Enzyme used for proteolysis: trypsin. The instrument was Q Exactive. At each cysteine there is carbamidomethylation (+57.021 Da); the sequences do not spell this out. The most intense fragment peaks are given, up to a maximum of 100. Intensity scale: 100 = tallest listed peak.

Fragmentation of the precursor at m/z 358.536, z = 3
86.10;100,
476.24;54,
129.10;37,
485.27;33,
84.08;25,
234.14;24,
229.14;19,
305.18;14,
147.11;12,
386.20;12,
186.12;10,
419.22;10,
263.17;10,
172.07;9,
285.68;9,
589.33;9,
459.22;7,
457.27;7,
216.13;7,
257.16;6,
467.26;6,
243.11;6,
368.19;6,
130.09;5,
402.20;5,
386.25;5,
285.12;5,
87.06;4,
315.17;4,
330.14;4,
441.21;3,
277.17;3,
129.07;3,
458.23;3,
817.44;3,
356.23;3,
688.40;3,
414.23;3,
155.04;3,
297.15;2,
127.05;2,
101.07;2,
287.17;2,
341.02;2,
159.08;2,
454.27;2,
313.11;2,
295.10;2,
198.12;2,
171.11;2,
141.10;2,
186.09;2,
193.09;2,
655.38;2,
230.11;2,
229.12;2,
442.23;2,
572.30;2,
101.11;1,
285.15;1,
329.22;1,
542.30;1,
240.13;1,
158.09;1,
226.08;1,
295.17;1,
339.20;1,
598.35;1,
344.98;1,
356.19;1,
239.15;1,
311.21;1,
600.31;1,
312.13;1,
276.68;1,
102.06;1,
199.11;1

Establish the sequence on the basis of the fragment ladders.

With m/z 358.536 and charge 3+, the precursor has a neutral mass of 1072.586 Da.

y ladder as read from the C-terminus, with water plus a proton (19.018) as the base:
y1 147.11: +128.09 = K
y2 234.14: +87.03 = S
y3 305.18: +71.04 = A
y4 419.22: +114.04 = N
y5 476.24: +57.02 = G
y6 589.33: +113.09 = L/I
y7 688.40: +99.07 = V
y8 817.44: +129.04 = E
Between the last y ion and the whole peptide (MH+): 256.15 = a gap consistent with K + Q

Start at 1.007 (a proton) and follow the b series from the N-terminus:
b 129.07: +128.06 = a gap consistent with Q, or A + G
b 257.16: +128.09 = K
b 386.20: +129.04 = E
b 485.27: +99.07 = V
b 598.35: +113.08 = L/I
b 655.38: +57.03 = G

These singly charged ions give only part of the sequence: [128.06 Da]KEVLGNASK. Leu and Ile weigh the same, so both are written L.

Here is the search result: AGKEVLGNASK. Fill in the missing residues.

- AG: calculated 128.059, observed 128.06
Total: 1072.588 Da calculated, 1072.586 Da from the precursor.

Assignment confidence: 99%
Labelled peaks:
84.08 imm K-NH3
86.10 imm L/I
87.06 imm N
101.07 a2
101.11 imm K
102.06 imm E
129.07 b2
129.10 y1-H2O
130.09 y1-NH3
147.11 y1
158.09 internal NA-CO
159.08 internal AS
171.11 internal LG
172.07 internal GN
186.09 internal NA
186.12 internal GK
216.13 y2-H2O
229.12 internal EV
230.11 y5-NH3^2
234.14 y2
239.15 b3-H2O
240.13 b3-NH3
243.11 internal GNA
257.16 b3
285.15 internal LGN
287.17 y3-H2O
295.17 y6^2
297.15 internal GKE-H2O
305.18 y3
315.17 internal GKE
330.14 internal GNAS
356.19 internal LGNA
368.19 b4-H2O
386.20 b4
402.20 y4-NH3
414.23 internal GKEV
419.22 y4
457.27 a5
459.22 y5-NH3
467.26 b5-H2O
476.24 y5
485.27 b5
572.30 y6-NH3
589.33 y6
598.35 b6
655.38 b7
688.40 y7
817.44 y8